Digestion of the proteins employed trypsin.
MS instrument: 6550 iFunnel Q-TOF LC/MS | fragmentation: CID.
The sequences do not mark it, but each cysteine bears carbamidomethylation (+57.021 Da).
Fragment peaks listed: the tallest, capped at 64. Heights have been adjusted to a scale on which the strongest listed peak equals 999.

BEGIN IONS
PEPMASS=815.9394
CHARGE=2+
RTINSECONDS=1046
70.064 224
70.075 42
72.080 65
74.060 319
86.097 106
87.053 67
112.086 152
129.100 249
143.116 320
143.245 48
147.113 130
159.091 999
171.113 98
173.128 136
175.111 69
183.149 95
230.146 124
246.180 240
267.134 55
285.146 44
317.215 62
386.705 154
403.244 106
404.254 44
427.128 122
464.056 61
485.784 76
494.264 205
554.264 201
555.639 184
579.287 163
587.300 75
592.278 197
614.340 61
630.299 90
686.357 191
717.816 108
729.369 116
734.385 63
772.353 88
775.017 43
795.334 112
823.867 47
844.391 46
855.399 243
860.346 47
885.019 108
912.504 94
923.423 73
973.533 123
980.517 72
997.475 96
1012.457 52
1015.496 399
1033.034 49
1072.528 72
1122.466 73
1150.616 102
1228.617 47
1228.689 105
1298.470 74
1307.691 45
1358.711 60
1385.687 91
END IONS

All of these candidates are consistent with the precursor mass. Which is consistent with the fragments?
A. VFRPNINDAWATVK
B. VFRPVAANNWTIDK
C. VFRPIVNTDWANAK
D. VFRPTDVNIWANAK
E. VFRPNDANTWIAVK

E, which is VFRPNDANTWIAVK. Matched b and y ions stand at 6 for A, 3 for B, 3 for C, 3 for D and 9 for E.

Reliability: 0.99
Ions assigned: immonium W = 159.091, b9 = 1015.496, immonium T = 74.060, y1-H2O = 129.100, y2 = 246.180, immonium P = 70.064, b10-H2O^2 = 592.278, immonium R-NH3 = 112.086, y1 = 147.113, b6 = 729.369, b3 = 403.244, immonium L/I = 86.097, b9-H2O = 997.475, b12 = 1385.687, immonium V = 72.080, y3 = 317.215, b5 = 614.340, y11 = 1228.617